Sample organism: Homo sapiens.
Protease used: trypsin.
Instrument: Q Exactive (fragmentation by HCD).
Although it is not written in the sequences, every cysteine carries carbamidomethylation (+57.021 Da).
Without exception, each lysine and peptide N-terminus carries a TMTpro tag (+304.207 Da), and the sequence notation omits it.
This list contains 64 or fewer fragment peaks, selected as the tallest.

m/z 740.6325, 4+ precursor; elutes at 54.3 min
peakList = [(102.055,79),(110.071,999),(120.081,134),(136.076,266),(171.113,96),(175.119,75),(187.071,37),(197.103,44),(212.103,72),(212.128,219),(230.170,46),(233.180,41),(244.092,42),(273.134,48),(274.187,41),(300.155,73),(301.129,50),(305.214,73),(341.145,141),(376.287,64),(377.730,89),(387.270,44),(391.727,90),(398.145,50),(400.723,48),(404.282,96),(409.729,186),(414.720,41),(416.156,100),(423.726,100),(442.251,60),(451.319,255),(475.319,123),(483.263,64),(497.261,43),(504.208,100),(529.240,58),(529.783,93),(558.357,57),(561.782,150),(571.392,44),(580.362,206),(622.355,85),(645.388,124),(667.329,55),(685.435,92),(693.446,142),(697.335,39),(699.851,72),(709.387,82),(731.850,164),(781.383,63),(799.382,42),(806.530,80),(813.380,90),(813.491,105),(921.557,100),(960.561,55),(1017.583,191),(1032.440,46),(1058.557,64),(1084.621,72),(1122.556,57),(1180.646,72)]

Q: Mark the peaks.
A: 102.06 = Imm-E, 110.07 = Imm-H, 120.08 = Imm-F, 136.08 = Imm-Y, 212.10 = internal PN, 244.09 = internal NE, 273.13 = internal HY-CO, 301.13 = internal HY, 305.21 = whole tag, 341.15 = internal EPN, 376.29 = a1+, 404.28 = b1+, 414.72 = b5-H2O++, 416.16 = internal HYD, 423.73 = b5++, 451.32 = y1+, 475.32 = b2+, 497.26 = b6++, 504.21 = internal PNEY, 529.24 = internal IHYD, 558.36 = b3-CH4SO+, 561.78 = b7++, 580.36 = y2+, 622.36 = b3+, 645.39 = b4-CH4SO+, 667.33 = b9++, 693.45 = y3+, 709.39 = b4+, 731.85 = b10++, 806.53 = y4+, 813.38 = b11++, 921.56 = y5+, 1058.56 = b7-CH4SO+, 1084.62 = y6+, 1122.56 = b7+

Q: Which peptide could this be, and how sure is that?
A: VAM(ox)SHFEPNEYIHYDLLEK
Certainty: very strong, 99%
Lower-ranked matches: -

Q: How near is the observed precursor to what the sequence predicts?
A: The expected m/z is 740.6343, making the error -2.5 ppm.